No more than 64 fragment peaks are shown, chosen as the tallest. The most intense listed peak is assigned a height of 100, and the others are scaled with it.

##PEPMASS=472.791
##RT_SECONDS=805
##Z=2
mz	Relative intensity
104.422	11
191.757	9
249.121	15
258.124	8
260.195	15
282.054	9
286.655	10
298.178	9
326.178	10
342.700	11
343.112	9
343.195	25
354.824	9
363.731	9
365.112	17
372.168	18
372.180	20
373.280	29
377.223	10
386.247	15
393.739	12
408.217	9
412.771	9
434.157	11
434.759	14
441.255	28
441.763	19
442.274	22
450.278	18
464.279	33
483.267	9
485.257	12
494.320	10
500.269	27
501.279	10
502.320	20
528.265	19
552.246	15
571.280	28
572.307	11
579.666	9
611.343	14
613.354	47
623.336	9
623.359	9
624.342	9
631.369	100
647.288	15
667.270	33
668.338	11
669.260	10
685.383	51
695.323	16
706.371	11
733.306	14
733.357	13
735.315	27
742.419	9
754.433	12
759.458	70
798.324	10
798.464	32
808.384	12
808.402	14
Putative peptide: (cam)-KKEEIIK
Confidence: 65%
Close rivals: (cam)-KKEELLK - 25%
Precursor neutral mass: 943.567 Da
Fragment matches, assuming the first: 260.20 is y2, 286.66 is b4++, 343.20 is b5++, 373.28 is y3, 464.28 is p-NH3++, 485.26 is internal EEII, 500.27 is internal KEEI, 502.32 is y4, 572.31 is b4, 613.35 is y5-H2O, 631.37 is y5, 685.38 is b5, 742.42 is y6-NH3, 759.46 is y6, 798.46 is b6

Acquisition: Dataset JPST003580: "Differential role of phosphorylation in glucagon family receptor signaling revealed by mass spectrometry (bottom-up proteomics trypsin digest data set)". Sample organism: Homo sapiens. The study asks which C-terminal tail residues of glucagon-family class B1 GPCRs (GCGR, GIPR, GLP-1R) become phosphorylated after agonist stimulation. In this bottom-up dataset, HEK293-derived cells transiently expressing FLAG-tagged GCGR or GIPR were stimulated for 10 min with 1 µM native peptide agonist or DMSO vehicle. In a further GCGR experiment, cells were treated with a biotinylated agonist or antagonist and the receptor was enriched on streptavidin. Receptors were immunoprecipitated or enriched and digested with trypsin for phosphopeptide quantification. Experimental condition: strain: FreeStyle 293-F; material: cells; treatment: biotinylated GCGR agonist; dose: 1 µM; time: 10 min. The proteins had been digested by trypsin.